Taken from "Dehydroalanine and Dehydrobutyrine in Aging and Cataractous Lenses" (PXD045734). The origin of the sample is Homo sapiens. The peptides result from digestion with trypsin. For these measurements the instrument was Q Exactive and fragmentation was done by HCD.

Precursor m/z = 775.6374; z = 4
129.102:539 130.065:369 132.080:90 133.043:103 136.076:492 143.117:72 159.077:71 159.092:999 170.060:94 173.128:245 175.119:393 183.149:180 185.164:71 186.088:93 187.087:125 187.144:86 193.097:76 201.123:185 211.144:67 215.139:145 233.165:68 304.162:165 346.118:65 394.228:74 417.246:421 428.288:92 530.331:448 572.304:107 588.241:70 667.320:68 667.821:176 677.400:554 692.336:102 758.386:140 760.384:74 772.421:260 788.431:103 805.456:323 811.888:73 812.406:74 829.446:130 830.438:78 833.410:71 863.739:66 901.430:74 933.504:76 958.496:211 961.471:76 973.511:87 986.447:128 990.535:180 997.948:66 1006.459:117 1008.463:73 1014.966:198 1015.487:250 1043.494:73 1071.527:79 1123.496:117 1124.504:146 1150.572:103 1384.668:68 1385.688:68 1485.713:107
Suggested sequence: SLKVESGAWIGYE[+57.0215]HTSFC[+57.0215]GQQFILER (0.50); alternatively SLKVESGAWIGYEH[+57.0215]TSFC[+57.0215]GQQFILER (0.25)
The doubt is over which residue is modified.
Precursor neutral mass: 3098.520 Da
Peak annotations, taking the likeliest candidate: 159.092 W immonium | 677.400 y5 | 136.076 Y immonium | 530.331 y4 | 417.246 y3 | 175.119 y1 | 805.456 y6 | 772.421 b8 | 173.128 a2 | 958.496 b9 | 1014.966 y16(2+) | 201.123 b2 | 990.535 y8 | 304.162 y2 | 986.447 y15(2+) | 1006.459 y16-NH3(2+) | 1485.713 y12 | 788.431 y6-NH3 | 1150.572 y9 | 133.043 C(cam) immonium | 186.088 int. GQ | 428.288 b4 | 973.511 y8-NH3 | 933.504 y7 | 394.228 y6-H2O(2+) | 811.888 y13(2+) | 588.241 int. YE[+57.0215]HT | 1384.668 y11 | 346.118 int. C[+57.0215]GQ